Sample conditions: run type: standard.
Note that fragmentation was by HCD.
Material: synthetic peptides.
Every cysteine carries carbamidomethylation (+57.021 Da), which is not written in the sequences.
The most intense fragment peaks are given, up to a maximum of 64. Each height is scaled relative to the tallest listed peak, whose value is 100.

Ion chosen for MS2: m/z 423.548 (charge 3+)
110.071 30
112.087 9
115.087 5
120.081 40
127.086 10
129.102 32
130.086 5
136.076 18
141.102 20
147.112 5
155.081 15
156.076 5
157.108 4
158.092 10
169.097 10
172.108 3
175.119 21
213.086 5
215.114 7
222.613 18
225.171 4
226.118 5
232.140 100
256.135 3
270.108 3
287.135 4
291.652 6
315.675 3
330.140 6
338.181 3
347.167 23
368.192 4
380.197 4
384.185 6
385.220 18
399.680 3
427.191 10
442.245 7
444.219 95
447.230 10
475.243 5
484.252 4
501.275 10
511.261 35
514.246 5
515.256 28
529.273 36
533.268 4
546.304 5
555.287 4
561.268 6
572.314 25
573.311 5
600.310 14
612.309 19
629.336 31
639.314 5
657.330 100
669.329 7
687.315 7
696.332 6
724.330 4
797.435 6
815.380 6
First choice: RLDGSAGPAPDGR
Assignment confidence: 99%
Calculated monoisotopic mass: 1267.6269 Da
Matched intensity: 74%
Bonds covered: 9 of 12
Order taken from the database: R1-D3, G4-S5
Peak assignments:
110.071 30 ?
112.087 9 imm R-NH3
115.087 5 ?
120.081 40 ?
127.086 10 b2-NH3 2+
129.102 32 ?
130.086 5 ?
136.076 18 ?
141.102 20 PA-CO internal
147.112 5 ?
155.081 15 GP internal
156.076 5 ?
157.108 4 y1-H2O
158.092 10 y1-NH3
169.097 10 PA internal
172.108 3 ?
175.119 21 y1
213.086 5 PD internal
215.114 7 y2-NH3
222.613 18 y4 2+
225.171 4 ?
226.118 5 AGP internal
232.140 100 y2
256.135 3 b5-H2O 2+
270.108 3 PDG internal
287.135 4 ?
291.652 6 b6-H2O 2+
315.675 3 ?
330.140 6 y3-NH3
338.181 3 ?
347.167 23 y3
368.192 4 b3-NH3
380.197 4 ?
384.185 6 ?
385.220 18 b3
399.680 3 ?
427.191 10 y4-NH3
442.245 7 ?
444.219 95 y4
447.230 10 ?
475.243 5 ?
484.252 4 ?
501.275 10 a5
511.261 35 b5-H2O
514.246 5 ?
515.256 28 y5
529.273 36 b5
533.268 4 ?
546.304 5 ?
555.287 4 ?
561.268 6 ?
572.314 25 a6
573.311 5 ?
600.310 14 b6
612.309 19 y6
629.336 31 a7
639.314 5 b7-H2O
657.330 100 b7
669.329 7 y7
687.315 7 ?
696.332 6 ?
724.330 4 ?
797.435 6 ?
815.380 6 ?